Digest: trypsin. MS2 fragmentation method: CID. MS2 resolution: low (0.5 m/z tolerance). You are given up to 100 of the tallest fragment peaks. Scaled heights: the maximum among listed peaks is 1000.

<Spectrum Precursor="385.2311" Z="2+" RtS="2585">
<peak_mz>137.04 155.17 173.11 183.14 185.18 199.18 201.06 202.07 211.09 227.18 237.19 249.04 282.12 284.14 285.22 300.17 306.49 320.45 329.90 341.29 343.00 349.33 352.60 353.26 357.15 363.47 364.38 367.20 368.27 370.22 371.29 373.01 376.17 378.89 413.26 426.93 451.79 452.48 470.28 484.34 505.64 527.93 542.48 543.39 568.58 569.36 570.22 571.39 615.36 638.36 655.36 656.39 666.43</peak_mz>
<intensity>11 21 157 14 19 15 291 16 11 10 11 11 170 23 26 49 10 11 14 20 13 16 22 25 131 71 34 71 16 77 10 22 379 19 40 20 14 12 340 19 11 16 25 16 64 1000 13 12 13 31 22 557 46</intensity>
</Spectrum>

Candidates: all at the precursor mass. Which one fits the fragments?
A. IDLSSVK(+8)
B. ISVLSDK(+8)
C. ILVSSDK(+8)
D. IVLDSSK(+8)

Option B, ISVLSDK(+8). The b and y ion matches total 4 for A, 10 for B, 7 for C and 4 for D.

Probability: 99%
Identified fragments:
* 155.17 = y1
* 173.11 = a2
* 201.06 = b2
* 282.12 = b3-H2O
* 285.22 = y5²⁺
* 300.17 = b3
* 357.15 = y3
* 376.17 = precursor-H2O²⁺
* 413.26 = b4
* 470.28 = y4
* 569.36 = y5
* 570.22 = y5 isotope
* 638.36 = y6-H2O
* 656.39 = y6